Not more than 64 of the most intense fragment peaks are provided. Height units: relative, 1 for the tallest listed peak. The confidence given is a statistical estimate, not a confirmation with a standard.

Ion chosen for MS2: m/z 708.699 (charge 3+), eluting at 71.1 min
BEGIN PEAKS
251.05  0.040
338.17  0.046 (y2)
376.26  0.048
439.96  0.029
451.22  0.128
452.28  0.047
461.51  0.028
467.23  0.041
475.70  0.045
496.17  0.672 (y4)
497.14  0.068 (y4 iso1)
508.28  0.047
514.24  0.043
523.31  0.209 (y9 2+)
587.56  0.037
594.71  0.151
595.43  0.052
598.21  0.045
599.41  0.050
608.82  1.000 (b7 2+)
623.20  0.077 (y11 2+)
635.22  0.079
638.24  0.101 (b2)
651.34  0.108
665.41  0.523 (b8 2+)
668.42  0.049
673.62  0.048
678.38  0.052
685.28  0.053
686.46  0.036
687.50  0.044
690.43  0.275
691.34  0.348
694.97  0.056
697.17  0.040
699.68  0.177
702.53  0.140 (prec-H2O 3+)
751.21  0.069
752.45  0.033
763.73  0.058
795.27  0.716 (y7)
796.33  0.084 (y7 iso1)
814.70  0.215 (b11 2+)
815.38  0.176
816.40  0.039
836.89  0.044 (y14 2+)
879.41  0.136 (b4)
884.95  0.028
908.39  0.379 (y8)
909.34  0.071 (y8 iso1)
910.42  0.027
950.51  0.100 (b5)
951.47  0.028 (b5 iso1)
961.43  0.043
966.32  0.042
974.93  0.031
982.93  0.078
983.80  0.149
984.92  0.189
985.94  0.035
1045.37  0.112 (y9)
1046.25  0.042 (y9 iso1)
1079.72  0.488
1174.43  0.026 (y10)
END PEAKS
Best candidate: [TMTpro]-FWLQAEHLSPDASYR (prob. 0.99)
PTMs: a TMTpro tag on the N-terminus
Intensity explained: 57%
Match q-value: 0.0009
Organism: Homo sapiens
Precursor neutral mass: 2123.075 Da
Residues the ladder does not order: L3-Q4, S9-D11, A12-S13, Y14-R15

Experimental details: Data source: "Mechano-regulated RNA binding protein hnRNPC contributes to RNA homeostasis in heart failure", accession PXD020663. Derived from Homo sapiens. enzyme=trypsin. The peptide ions were fragmented by CID; the mass spectrometer was Orbitrap Fusion Lumos. Fragment m/z values are accurate only to about 0.5.